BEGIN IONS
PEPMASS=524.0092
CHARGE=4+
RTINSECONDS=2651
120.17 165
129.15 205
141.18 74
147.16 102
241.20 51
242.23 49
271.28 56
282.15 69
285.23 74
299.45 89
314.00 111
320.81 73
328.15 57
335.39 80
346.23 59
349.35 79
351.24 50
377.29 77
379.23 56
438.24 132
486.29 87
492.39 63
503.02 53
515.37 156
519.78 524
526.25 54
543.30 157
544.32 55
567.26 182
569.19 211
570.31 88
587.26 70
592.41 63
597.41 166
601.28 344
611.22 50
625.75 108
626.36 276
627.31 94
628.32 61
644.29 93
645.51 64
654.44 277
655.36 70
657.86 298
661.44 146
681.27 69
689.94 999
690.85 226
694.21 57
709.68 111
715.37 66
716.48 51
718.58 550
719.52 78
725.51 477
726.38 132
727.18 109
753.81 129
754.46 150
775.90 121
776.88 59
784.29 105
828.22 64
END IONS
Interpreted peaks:
y1: 147.16
y3: 377.29
y4: 492.39
y6: 694.21
y10²⁺: 569.19
y11²⁺: 625.75
y12²⁺: 661.44
y13²⁺: 689.94
y14²⁺: 725.51
y15²⁺: 775.90
b4: 543.30
b5: 644.29
b6: 715.37
y1-H2O: 129.15
b2-NH3: 282.15
b3-NH3: 379.23
b7-H2O: 754.46
a2: 271.28
a4: 515.37
parent-H2O⁴⁺: 519.78
imm. F: 120.17
b4 isotope: 544.32
Peptide: [Carbamidomethyl]-KLPFTAGANGEQKDSDTEK - 45%; K[Carbamidomethyl]LPFTAGANGEQKDSDTEK - 30%; other - 25%
Precursor neutral mass: 2092.008 Da

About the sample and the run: Enzymatic digestion was performed using trypsin. Frag. method: HCD. Expect fragment mass errors of up to 0.5 m/z.